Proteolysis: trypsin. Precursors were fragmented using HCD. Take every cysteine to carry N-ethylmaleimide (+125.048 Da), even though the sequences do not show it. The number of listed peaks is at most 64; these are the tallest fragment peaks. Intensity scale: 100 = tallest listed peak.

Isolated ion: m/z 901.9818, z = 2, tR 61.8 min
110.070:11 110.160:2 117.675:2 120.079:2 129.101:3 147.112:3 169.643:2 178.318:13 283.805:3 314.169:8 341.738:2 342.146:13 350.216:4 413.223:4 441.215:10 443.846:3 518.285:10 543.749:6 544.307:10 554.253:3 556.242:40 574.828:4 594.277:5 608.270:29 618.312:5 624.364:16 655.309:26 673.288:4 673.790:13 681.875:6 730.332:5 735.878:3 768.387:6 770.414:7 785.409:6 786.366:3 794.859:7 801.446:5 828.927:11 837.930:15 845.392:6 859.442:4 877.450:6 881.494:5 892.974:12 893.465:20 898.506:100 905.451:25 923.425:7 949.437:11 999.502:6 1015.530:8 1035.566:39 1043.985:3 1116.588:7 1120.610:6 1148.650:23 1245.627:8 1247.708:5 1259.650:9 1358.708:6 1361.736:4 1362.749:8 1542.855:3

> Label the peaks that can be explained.
y1 +K 147.112; y5 544.307; y8 +PTR 898.506; y9 +H 1035.566; y9++ 518.285; y10 +L 1148.650; y10++ 574.828; y11 +V 1247.708; y11++ 624.364; y12 +D 1362.749; y12++ 681.875; b3 +(-17.03)-QMV 342.146; b4 +V 441.215; b5 +D 556.242; b6 +V 655.309; b7 +L 768.387; b8 +H 905.451; b11 +PTR 1259.650; b13++ +PN 735.878; b14++ +V 785.409; b15++ +S 828.927; y1-H2O 129.101; a4 413.223; precursor-H2O++ 892.974; precursor-NH3++ 893.465; VVD internal 314.169; VLH internal 350.216; immonium H 110.070

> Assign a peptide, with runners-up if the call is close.
- (-17.03)-QMVVDVLHPTRPNVSK (99%)